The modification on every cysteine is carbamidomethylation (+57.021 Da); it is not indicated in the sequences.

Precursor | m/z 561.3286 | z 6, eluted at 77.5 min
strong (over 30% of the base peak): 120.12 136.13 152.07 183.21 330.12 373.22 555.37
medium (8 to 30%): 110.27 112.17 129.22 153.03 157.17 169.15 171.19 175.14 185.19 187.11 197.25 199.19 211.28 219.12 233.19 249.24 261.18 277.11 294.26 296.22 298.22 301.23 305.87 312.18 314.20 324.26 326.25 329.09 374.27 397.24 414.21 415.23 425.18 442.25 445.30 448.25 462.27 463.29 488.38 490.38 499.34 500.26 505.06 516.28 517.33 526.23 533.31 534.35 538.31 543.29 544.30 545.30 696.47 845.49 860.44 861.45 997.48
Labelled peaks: y(1) +R = 175.14, y(3) +PT = 373.22, y(3)^2 = 187.11, y(4) +D = 488.38, y(8) = 860.44, y(9) +H = 997.48, y(9)^2 = 499.34, b(2)^2 +KQ = 129.22, b(4) +AN = 442.25, b(5) +L = 555.37, y(1)-H2O = 157.17, b(5)-NH3 = 538.31, a(4) = 414.21, y(13)^2 or y(19)^3 = 696.47, Imm-F = 120.12, y(3) isotope = 374.27, y(8) isotope = 861.45
What it could be: {"KQANLTPLLAILLHKLGFPVVVHGVSEDPTR": "90%"}
Modified residues: none | Calculated mass: 3361.9238 Da | Precursor mass error: +1.2 ppm | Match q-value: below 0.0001 | Protein match: Uncharacterized protein YbiB (ybiB, P30177) | Location: 93-123 | Taxon: Escherichia coli | Precursor neutral mass: 3361.928 Da

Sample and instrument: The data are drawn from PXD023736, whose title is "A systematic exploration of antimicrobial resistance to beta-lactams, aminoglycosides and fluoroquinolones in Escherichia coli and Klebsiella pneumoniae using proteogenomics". Sample source (organism): Escherichia coli. Clinical Escherichia coli and Klebsiella pneumoniae isolates were profiled by whole genome sequencing, broth microdilution susceptibility testing and shotgun proteomics to see which antimicrobial resistance proteins can be detected by LC-MS/MS and explain resistance to beta-lactams, aminoglycosides and fluoroquinolones. Protein abundances, including porins, were compared between resistant and susceptible isolates. Sample details: material: cell pellet; medium: Mueller-Hinton II broth; time: overnight culture. Proteins were subjected to digestion with trypsin. Mass spectrometer Orbitrap Fusion Lumos, fragmentation HCD. MS2 resolution: low (0.5 m/z tolerance).